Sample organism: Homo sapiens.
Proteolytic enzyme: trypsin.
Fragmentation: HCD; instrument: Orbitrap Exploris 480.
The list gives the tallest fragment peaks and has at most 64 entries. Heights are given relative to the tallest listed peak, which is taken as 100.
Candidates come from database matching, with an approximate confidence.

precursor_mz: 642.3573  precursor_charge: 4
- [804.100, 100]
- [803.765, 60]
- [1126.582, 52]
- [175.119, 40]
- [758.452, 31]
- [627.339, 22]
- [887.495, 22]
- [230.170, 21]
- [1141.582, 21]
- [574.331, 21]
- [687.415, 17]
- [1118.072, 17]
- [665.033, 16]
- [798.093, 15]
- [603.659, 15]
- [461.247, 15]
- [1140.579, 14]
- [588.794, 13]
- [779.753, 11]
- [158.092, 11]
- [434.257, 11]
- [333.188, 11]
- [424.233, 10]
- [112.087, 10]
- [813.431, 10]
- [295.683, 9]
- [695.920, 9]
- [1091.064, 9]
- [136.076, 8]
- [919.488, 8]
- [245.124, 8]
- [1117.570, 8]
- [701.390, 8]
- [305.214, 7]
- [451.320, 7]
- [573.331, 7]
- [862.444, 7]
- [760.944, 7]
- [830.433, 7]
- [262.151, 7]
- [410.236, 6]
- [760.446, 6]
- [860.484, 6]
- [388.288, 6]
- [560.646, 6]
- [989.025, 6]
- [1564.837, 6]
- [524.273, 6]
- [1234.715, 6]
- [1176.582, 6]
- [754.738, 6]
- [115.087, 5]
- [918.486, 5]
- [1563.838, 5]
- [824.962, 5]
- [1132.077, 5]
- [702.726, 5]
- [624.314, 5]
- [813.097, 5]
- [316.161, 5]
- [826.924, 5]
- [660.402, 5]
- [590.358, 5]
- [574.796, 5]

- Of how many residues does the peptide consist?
  Peptide length = 17 residues.

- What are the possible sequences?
  (tmtpro)-ERQEAEEAK(tmtpro)EALLQASR - confident, 99%

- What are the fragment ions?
  immonium R-NH3 at 112.09 | y1-NH3 at 158.09 | y1 at 175.12 | y2-NH3 at 245.12 | y2 at 262.15 | b2²⁺ at 295.68 | intact tag at 305.21 | y3-NH3 at 316.16 | y3 at 333.19 | b4²⁺ at 424.23 | b1 at 434.26 | y4 at 461.25 | b6²⁺ at 524.27 | b9³⁺ at 560.65 | b2-NH3 at 573.33 | y5 at 574.33 | b7²⁺ at 588.79 | b2 at 590.36 | b10³⁺ at 603.66 | b8²⁺ at 624.31 | b11³⁺ at 627.34 | y9²⁺ at 660.40 | b12³⁺ at 665.03 | y6 at 687.42 | y10²⁺ at 695.92 | b3-NH3 at 701.39 | b13³⁺ at 702.73 | y7 at 758.45 | y11²⁺ at 760.45 | y11²⁺+i at 760.94 | y12²⁺ at 824.96 | b4-NH3 at 830.43 | y13²⁺ at 860.48 | y8 at 887.50 | y15²⁺ at 989.03 | b7 at 1176.58

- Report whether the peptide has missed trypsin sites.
  Missed cleavage count: 2; located after R2 and K9.

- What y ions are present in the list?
  y1, y2, y3, y4, y5, y6, y7, y8, y9, y10, y11, y12, y13 and y15.

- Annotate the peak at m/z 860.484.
  The peak at m/z 860.484 is y13²⁺: the last 13 residues (AEEAKEALLQASR), charge 2+.